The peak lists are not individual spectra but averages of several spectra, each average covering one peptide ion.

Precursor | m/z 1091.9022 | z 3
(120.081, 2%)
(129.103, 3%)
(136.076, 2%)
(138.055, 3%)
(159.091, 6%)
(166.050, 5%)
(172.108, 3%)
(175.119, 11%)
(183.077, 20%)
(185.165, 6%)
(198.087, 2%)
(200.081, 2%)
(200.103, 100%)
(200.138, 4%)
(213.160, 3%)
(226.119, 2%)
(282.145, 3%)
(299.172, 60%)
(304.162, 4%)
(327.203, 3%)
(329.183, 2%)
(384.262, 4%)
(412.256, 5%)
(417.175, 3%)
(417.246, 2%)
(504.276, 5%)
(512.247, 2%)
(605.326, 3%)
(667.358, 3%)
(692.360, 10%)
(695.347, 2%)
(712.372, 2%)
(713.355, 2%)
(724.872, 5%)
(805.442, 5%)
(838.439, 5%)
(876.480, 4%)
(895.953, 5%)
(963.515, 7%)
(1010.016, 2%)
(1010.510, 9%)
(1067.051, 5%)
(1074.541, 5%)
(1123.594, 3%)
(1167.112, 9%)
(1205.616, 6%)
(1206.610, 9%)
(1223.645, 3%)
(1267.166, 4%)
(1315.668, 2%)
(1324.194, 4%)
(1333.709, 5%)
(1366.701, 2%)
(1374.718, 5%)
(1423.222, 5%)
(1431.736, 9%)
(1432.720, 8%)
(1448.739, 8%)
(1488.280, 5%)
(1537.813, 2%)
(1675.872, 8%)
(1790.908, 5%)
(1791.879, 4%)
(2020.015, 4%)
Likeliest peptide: AQVINTNSLSLITQN[Deamidated]NIN[Deamidated]KNQSALSTSIER, strong
Modifications: deamidation on N15 and deamidation on N18 | Chemical formula: C136H233N41O52 | Calculated monoisotopic mass: 3272.6848 Da | Share of listed intensity explained: 87% | Bond coverage: 25 of 29
Labelled peaks:
172.108 a2
175.119 y1
183.077 b2-NH3
185.165 internal VI-CO
200.103 b2
213.160 internal VI
282.145 b3-NH3
299.172 b3
304.162 y2
327.203 internal VIN
329.183 internal INT
384.262 a4
412.256 b4
417.175 internal NTNS
417.246 y3
504.276 y4
605.326 y5
667.358 y12++
692.360 y6
724.872 y13++
805.442 y7
838.439 y15++
876.480 y8
895.953 y16++
963.515 y9
1010.510 y18++
1067.051 y19++
1074.541 y10-NH3
1123.594 y20++
1167.112 y21++
1205.616 y11
1206.610 y11 13C
1223.645 y22++
1267.166 y23++
1324.194 y24++
1333.709 y12
1374.718 y25++
1423.222 y26-NH3++
1431.736 y26++
1448.739 y13
1488.280 y27++
1537.813 y28++
1675.872 y15
1790.908 y16
2020.015 y18

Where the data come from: Species: Escherichia coli. Ion dissociation was performed by HCD.